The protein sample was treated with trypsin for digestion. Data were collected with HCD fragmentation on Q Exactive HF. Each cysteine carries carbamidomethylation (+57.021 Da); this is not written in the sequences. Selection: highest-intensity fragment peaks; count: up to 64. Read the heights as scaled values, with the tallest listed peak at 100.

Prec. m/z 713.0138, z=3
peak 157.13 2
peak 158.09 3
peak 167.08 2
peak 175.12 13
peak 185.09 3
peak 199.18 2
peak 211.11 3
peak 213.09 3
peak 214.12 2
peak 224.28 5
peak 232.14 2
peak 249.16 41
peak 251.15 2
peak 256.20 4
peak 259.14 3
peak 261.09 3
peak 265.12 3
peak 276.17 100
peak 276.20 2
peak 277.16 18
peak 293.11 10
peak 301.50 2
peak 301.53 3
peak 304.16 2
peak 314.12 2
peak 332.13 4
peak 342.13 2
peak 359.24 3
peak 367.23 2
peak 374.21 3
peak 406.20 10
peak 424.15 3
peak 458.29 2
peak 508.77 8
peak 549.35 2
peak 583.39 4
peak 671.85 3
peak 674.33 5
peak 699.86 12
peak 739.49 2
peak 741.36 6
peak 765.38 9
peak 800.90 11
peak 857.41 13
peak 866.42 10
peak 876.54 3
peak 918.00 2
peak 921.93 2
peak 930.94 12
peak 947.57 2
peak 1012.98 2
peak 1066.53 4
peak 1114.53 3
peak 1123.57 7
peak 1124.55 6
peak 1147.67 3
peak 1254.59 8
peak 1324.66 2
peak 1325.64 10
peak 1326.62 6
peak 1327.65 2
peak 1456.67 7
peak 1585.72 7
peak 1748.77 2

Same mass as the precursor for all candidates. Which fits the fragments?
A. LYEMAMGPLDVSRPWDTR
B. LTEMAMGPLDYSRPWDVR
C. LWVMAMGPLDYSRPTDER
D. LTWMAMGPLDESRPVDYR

Best fit: A

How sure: confident
Peak assignments:
* 276.17 = y2
* 249.16 = a2
* 277.16 = b2
* 857.41 = y15-H2O(2+)
* 175.12 = y1
* 699.86 = y12(2+)
* 930.94 = y16(2+)
* 800.90 = y14(2+)
* 293.11 = internal YE
* 866.42 = y15(2+)
* 406.20 = b3
* 765.38 = y13(2+)
* 508.77 = y8(2+)
* 674.33 = y5
* 332.13 = internal EMA
* 158.09 = y1-NH3
* 424.15 = internal YEM
* 261.09 = internal EM
* 265.12 = internal YE-CO
* 1114.53 = y9-NH3
* 314.12 = internal EMA-H2O
* 921.93 = y16-H2O(2+)
* 1324.66 = y11-NH3